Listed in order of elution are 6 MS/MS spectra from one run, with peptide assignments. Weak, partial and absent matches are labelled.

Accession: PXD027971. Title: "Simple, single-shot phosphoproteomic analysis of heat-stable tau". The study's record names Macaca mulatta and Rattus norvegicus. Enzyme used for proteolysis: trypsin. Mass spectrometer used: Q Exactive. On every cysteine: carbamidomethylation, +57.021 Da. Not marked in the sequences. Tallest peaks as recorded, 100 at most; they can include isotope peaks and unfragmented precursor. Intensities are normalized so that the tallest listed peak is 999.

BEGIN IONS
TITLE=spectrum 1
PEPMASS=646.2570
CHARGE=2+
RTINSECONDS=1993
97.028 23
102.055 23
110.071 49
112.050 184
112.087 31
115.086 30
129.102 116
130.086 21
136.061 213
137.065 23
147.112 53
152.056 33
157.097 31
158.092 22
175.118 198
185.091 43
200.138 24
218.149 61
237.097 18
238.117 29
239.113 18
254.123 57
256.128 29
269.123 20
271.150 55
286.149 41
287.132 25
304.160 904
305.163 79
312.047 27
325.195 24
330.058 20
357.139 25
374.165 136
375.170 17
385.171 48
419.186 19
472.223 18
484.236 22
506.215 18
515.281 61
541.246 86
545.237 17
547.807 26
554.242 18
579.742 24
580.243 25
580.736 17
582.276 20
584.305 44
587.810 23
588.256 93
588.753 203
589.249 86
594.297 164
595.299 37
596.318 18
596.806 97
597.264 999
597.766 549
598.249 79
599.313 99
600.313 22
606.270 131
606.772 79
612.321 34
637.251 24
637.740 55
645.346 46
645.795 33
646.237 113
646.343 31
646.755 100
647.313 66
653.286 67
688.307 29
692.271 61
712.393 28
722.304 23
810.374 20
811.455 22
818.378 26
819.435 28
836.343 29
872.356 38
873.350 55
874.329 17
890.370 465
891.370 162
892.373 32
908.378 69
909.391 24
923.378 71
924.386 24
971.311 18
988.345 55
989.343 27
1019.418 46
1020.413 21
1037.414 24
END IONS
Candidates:
- NRSNS(ph)FSDER (confidence 99%)
Theoretical neutral mass: 1290.4990 Da
Bonds covered: 7 of 9
Marked peaks:
175.118  y1
304.160  y2
419.186  y3
506.215  y4
653.286  y5
271.150  b2
472.223  b4
988.345  b8
158.092  y1-NH3
286.149  y2-H2O
287.132  y2-NH3
722.304  y6-H3PO4
836.343  y7-H3PO4
923.378  y8-H3PO4
254.123  b2-NH3
541.246  b5-H3PO4
688.307  b6-H3PO4
890.370  b8-H3PO4
971.311  b8-NH3
1019.418  b9-H3PO4
597.264  precursor-H3PO4 2+
637.251  precursor-H2O 2+
637.740  precursor-NH3 2+
102.055  Imm-E
112.087  Imm-R-NH3
305.163  y2 13C
597.766  precursor-H3PO4 2+ 13C
891.370  b8-H3PO4 13C
892.373  b8-H3PO4 13C2
924.386  y8-H3PO4 13C
989.343  b8 13C
1020.413  b9-H3PO4 13C

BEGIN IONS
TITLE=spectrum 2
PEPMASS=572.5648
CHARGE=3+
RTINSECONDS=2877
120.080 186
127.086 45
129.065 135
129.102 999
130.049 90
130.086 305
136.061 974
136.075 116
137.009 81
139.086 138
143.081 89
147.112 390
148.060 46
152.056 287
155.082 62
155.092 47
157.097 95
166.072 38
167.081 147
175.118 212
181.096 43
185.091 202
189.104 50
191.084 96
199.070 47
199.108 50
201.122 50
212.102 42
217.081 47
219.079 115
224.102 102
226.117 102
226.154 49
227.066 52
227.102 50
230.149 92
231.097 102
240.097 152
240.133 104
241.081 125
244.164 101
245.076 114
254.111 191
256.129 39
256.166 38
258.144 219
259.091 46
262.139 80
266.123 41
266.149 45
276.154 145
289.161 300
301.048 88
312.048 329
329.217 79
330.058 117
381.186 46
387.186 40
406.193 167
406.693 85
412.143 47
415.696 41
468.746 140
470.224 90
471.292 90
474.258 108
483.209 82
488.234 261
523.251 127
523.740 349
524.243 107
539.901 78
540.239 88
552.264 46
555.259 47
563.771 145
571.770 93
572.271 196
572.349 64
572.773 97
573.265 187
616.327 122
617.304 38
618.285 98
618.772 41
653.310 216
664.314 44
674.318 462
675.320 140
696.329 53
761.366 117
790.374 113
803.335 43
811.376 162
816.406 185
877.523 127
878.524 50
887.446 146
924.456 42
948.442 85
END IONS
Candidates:
- S(ph)PSESAEGTHTFEEK (confidence 75%)
- SPS(ph)ESAEGTHTFEEK (confidence 20%)
The fragments leave the site open.
Marked peaks (best match):
147.112  y1
276.154  y2
552.264  y4
653.310  y5
790.374  y6
948.442  y8
618.285  y11 2+
129.102  y1-H2O
130.086  y1-NH3
258.144  y2-H2O
387.186  y3-H2O
167.081  b2-H3PO4
254.111  b3-H3PO4
483.209  b10-H3PO4 2+
539.901  precursor-H3PO4 3+
120.080  Imm-F
540.239  precursor-H3PO4 3+ 13C

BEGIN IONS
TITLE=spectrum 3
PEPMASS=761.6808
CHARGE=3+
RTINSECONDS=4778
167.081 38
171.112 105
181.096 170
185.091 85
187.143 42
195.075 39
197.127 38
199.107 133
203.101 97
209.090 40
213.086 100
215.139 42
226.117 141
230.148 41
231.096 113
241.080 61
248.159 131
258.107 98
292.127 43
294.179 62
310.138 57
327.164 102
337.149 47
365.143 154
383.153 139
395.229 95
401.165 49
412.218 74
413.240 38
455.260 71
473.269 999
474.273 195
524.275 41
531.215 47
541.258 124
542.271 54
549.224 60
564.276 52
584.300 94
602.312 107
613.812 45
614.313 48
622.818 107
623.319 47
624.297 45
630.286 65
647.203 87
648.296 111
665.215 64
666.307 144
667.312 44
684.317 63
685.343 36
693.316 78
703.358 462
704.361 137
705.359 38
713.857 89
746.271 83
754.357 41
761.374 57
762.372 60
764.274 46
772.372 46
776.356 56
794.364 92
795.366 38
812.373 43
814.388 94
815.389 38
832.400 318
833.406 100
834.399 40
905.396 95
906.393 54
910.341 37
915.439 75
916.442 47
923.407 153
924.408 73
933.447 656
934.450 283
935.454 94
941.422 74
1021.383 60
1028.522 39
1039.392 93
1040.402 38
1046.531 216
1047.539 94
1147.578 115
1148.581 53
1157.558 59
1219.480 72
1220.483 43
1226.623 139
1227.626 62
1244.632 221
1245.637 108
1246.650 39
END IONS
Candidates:
- ETST(ph)PSVQEPTLTETEPQTK (confidence 60%)
- ETS(ph)TPSVQEPTLTETEPQTK (confidence 35%)
The fragments leave the site open.
Marked peaks (best match):
248.159  y2
473.269  y4
602.312  y5
703.358  y6
832.400  y7
933.447  y8
1046.531  y9
1147.578  y10
1244.632  y11
622.818  y11 2+
231.096  b2
1039.392  b9
230.148  y2-H2O
455.260  y4-H2O
584.300  y5-H2O
685.343  y6-H2O
814.388  y7-H2O
915.439  y8-H2O
1028.522  y9-H2O
1226.623  y11-H2O
613.812  y11-H2O 2+
213.086  b2-H2O
401.165  b4-H3PO4
665.215  b6-H2O
684.317  b7-H3PO4
812.373  b8-H3PO4
941.422  b9-H3PO4
1021.383  b9-H2O
1219.480  b11-H2O
203.101  a2
167.081  int PS-H2O
171.112  int PT-CO
181.096  int PT-H2O
185.091  int PS
187.143  int TL-CO
197.127  int TL-H2O
199.107  int PT
215.139  int TL
226.117  int PQ
258.107  int QE
327.164  int PQT
412.218  int PSVQ
413.240  int PTLT
541.258  int PSVQE
474.273  y4 13C
614.313  y11-H2O 2+ 13C
623.319  y11 2+ 13C
704.361  y6 13C
705.359  y6 13C2
815.389  y7-H2O 13C
833.406  y7 13C
916.442  y8-H2O 13C
934.450  y8 13C
935.454  y8 13C2
1040.402  b9 13C
1047.539  y9 13C
1148.581  y10 13C
1220.483  b11-H2O 13C
1227.626  y11-H2O 13C
1245.637  y11 13C
1246.650  y11 13C2

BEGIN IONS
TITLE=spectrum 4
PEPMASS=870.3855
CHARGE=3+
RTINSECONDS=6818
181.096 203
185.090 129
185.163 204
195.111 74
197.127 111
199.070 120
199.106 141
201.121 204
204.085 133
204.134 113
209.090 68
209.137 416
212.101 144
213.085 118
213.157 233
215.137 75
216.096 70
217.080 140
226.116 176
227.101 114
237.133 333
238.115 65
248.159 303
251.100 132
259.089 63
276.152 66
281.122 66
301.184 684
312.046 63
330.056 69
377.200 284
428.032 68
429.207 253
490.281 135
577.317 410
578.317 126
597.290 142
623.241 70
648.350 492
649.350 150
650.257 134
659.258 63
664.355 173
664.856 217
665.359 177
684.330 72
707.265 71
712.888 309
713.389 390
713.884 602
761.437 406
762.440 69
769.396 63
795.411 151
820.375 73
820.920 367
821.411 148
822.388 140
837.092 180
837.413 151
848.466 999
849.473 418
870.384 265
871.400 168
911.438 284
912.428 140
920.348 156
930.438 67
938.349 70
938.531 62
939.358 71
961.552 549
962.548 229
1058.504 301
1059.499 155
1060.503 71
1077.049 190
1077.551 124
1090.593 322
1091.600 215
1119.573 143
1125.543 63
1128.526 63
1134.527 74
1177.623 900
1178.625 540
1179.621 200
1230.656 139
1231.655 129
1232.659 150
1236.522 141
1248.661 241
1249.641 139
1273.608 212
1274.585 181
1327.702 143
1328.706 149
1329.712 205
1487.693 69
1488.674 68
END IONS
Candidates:
- SSKGS(ph)PTGSS(ph)PNNASELSLASLTEK (confidence 50%)
- SSKGS(ph)PTGS(ph)SPNNASELSLASLTEK (confidence 15%)
- S(ph)SKGSPTGSS(ph)PNNASELSLASLTEK (confidence 15%)
- SS(ph)KGSPTGSS(ph)PNNASELSLASLTEK (confidence 5%)
The fragments leave the site open.
Marked peaks (best match):
276.152  y2
377.200  y3
490.281  y4
577.317  y5
648.350  y6
761.437  y7
848.466  y8
961.552  y9
1090.593  y10
1177.623  y11
1248.661  y12
237.133  y4-NH3 2+
1230.656  y12-H2O
429.207  b5-H3PO4
707.265  b7-H2O
684.330  b8-H3PO4
938.349  b10-H3PO4
578.317  y5 13C
649.350  y6 13C
762.440  y7 13C
849.473  y8 13C
939.358  b10-H3PO4 13C
962.548  y9 13C
1091.600  y10 13C
1178.625  y11 13C
1179.621  y11 13C2
1231.655  y12-H2O 13C
1232.659  y12-H2O 13C2

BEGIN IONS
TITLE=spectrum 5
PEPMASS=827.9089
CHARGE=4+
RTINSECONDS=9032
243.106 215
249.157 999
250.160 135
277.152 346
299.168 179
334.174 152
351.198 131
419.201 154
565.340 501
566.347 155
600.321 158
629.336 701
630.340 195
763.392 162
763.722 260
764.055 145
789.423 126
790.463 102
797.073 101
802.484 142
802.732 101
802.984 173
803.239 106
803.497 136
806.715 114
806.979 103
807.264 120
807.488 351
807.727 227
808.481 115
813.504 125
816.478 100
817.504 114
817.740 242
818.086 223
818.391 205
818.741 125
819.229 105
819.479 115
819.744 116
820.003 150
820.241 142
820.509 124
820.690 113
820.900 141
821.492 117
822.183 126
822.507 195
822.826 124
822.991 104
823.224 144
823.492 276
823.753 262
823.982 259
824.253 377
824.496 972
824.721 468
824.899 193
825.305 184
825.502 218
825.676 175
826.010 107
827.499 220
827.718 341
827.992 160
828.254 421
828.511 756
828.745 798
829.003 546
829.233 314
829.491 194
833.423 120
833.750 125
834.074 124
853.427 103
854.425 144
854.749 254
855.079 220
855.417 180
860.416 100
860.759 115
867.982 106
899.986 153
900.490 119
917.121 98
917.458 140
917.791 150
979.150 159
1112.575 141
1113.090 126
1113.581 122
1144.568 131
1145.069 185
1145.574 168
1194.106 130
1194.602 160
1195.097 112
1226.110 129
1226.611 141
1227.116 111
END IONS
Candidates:
- YLGQGLQYGS(ph)FTDLRHPTDLLSHPLPM(ox)R (confidence 60%)
- YLGQGLQYGSFT(ph)DLRHPTDLLSHPLPM(ox)R (confidence 20%)
- YLGQGLQY(ph)GSFTDLRHPTDLLSHPLPM(ox)R (confidence 5%)
The fragments leave the site open.
Marked peaks (best match):
419.201  y3
629.336  y5
853.427  y7
899.986  y15 2+
600.321  y15 3+
277.152  b2
334.174  b3
565.340  y5-CH4SO
867.982  y15-CH4SO 2+
1144.568  y20-H3PO4 2+
1226.110  y21-H3PO4 2+
249.157  a2
243.106  int GQG
299.168  int LGQ
250.160  a2 13C
566.347  y5-CH4SO 13C
630.340  y5 13C
900.490  y15 2+ 13C
1145.069  y20-H3PO4 2+ 13C
1145.574  y20-H3PO4 2+ 13C2
1226.611  y21-H3PO4 2+ 13C
1227.116  y21-H3PO4 2+ 13C2

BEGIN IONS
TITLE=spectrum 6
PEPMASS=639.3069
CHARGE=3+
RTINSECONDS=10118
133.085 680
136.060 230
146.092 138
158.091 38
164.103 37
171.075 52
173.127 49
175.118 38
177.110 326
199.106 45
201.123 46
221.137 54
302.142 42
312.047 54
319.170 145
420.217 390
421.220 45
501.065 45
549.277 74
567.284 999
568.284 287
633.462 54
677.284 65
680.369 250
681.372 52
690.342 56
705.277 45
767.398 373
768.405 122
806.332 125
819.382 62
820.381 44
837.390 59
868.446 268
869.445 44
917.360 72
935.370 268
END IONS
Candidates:
- TPTS(ph)PLEELTSLFTSGR (confidence 80%)
- TPT(ph)SPLEELTSLFTSGR (confidence 10%)
- T(ph)PTSPLEELTSLFTSGR (confidence 10%)
The fragments leave the site open.
Marked peaks (best match):
175.118  y1
319.170  y3
420.217  y4
567.284  y5
680.369  y6
767.398  y7
868.446  y8
199.106  b2
677.284  b6
806.332  b7
935.370  b8
158.091  y1-NH3
302.142  y3-NH3
549.277  y5-H2O
837.390  b8-H3PO4
917.360  b8-H2O
173.127  int SL-CO
201.123  int SL
705.277  int PTS(ph)PLE
421.220  y4 13C
568.284  y5 13C
681.372  y6 13C
768.405  y7 13C
869.445  y8 13C